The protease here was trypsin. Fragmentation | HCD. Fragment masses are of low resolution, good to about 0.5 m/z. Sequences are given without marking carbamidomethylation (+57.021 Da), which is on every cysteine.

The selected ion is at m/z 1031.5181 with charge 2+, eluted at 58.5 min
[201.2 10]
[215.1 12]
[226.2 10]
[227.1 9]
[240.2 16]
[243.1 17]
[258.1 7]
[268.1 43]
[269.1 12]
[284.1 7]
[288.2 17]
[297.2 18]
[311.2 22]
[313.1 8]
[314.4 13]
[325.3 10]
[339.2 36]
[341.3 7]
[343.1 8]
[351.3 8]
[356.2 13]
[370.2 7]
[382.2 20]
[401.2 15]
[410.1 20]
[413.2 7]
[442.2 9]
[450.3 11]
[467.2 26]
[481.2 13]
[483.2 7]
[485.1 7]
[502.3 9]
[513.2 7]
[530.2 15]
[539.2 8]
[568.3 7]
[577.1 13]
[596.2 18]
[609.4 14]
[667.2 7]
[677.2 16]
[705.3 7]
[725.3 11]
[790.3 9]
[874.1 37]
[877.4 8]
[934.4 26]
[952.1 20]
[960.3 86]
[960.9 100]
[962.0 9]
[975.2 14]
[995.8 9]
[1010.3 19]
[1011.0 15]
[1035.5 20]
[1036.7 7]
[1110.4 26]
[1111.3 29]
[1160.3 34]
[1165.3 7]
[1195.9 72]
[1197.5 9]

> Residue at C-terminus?
The residue is arginine (R).

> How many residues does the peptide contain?
Length: 19 residues.

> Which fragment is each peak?
b3+ = 240.2, y2+ = 288.2, b4+ = 297.2, a5+ = 382.2, y3+ = 401.2, b5+ = 410.1, b6+ = 481.2, y4-NH3+ = 513.2, y4+ = 530.2, b7+ = 609.4, y5+ = 677.2, y6+ = 790.3, y7+ = 877.4, y8+ = 934.4, y17++ = 960.9, b10-NH3+ = 1010.3, y9+ = 1035.5, y9+ M+1 = 1036.7, b11-H2O+ = 1110.4, y10+ = 1195.9

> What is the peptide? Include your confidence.
1. AAPGLAQEECTGSLFELLR - 0.99

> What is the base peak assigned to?
The identity of the m/z 960.9 peak is y17++: the last 17 residues (PGLAQEECTGSLFELLR), charge 2+.